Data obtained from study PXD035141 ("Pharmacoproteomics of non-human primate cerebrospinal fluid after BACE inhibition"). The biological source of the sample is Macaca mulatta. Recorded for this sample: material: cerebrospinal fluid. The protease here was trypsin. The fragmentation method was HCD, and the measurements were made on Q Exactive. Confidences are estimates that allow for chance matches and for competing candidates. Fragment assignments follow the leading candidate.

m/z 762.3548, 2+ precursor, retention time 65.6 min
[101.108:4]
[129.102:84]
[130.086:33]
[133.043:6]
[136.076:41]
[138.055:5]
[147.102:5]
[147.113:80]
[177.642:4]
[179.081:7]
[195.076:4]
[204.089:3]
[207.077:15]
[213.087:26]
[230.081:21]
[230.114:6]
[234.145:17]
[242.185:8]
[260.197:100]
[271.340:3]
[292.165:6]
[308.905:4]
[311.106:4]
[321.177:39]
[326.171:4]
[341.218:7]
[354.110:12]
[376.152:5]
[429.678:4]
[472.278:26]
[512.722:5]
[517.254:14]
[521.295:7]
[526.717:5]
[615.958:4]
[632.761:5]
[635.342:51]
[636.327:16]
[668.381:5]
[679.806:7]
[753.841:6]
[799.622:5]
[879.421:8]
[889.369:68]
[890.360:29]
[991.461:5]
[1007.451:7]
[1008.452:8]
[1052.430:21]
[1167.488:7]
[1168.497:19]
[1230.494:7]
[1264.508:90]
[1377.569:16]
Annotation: y(1) +K = 147.113; y(2) +I = 260.197; y(4) +PD = 472.278; y(5) +Y = 635.342; y(8) +PC[+57.0215]D = 1007.451; b(4) = 517.254; b(7) +PC[+57.0215]D = 889.369; b(8) +Y = 1052.430; b(8)^2 = 526.717; b(10) +PD = 1264.508; b(10)^2 = 632.761; y(1)-H2O = 129.102; y(1)-NH3 = 130.086; y(2)-H2O = 242.185; a(1) = 133.043; parent-NH3^2 = 753.841; internal-PD = 213.087; internal-PDI = 326.171; internal-DYP = 376.152; immonium K = 101.108; immonium Y = 136.076; y(8)+i = 1008.452
Possible sequences:
* C[+57.0215]SLRPC[+57.0215]DYPDIK [0.90]
Modifications: carbamidomethylation on C1 and carbamidomethylation on C6 | Formula: C64H102N18O21S2 | Precursor error: +2.8 ppm | Bond coverage: 5 of 11 | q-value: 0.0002 | Residues the ladder does not order: C1-R4, P5-D7, P9-D10